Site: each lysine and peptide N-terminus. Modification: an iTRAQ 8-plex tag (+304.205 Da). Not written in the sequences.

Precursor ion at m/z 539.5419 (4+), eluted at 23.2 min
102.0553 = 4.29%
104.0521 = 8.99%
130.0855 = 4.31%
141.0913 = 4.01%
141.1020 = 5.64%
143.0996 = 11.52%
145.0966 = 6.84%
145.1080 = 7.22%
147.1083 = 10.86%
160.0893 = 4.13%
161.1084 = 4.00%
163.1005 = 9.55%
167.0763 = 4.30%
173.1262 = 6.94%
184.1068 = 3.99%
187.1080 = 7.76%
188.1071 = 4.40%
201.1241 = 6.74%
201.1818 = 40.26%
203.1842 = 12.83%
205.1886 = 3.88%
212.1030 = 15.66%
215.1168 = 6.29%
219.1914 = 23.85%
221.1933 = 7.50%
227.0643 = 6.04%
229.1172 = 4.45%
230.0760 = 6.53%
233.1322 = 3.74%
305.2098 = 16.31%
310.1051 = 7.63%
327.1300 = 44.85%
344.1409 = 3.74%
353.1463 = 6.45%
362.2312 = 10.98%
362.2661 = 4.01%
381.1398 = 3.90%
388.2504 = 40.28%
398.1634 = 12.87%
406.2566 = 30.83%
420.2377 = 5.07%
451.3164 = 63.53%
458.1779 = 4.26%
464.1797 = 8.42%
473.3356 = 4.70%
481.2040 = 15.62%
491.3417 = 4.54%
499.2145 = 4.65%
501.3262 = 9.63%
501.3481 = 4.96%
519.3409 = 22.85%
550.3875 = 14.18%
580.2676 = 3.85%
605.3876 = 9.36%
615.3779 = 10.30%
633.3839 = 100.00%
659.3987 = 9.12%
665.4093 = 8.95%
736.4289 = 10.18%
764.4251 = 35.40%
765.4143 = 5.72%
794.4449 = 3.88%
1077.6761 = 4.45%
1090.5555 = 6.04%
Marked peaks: {"b3": 633.3839, "y1": 451.3164, "internal-PND": 327.1300, "b4": 764.4251, "b1": 406.2566, "b2": 519.3409, "tag ion": 305.2098, "internal-PN": 212.1030, "y2": 550.3875, "internal-PNDA": 398.1634, "b3-H2O": 615.3779, "a4": 736.4289, "b2-H2O": 501.3262, "a3": 605.3876, "immonium M": 104.0521, "y3": 665.4093, "internal-TV-CO": 173.1262, "internal-TV": 201.1241, "internal-ND": 230.0760, "b7": 1090.5555, "internal-PNDAT": 499.2145, "a2": 491.3417, "internal-VE": 229.1172, "immonium E": 102.0553, "internal-PN-CO": 184.1068, "y4": 794.4449, "internal-VED": 344.1409}
Peptide call: TINMPNDATVEDVK
Certainty: 99%
Modified residues: only the fixed ones
Precursor error: -3.1 ppm
Matched intensity: 59%
Cleavages seen: 9 of 13
Species: Thermococcus eurythermalis

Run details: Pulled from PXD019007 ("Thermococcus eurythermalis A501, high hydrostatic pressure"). The sample was sourced from Thermococcus eurythermalis. Quantitative proteomics of the hyperthermophilic, piezophilic archaeon Thermococcus eurythermalis A501 under extreme stresses, here high hydrostatic pressure. Cells grown at 40 MPa (at 85°C and 95°C) were compared with the optimal condition (85°C, pH 7, 2.3% NaCl, 10 MPa), using quadruplicate cultures and 8-plex iTRAQ labelling. Sample conditions: strain: A501; material: cells; medium: Thermococcales rich medium; genome: CP008887-CP008888. Digest: trypsin. Source instrument: TripleTOF 5600.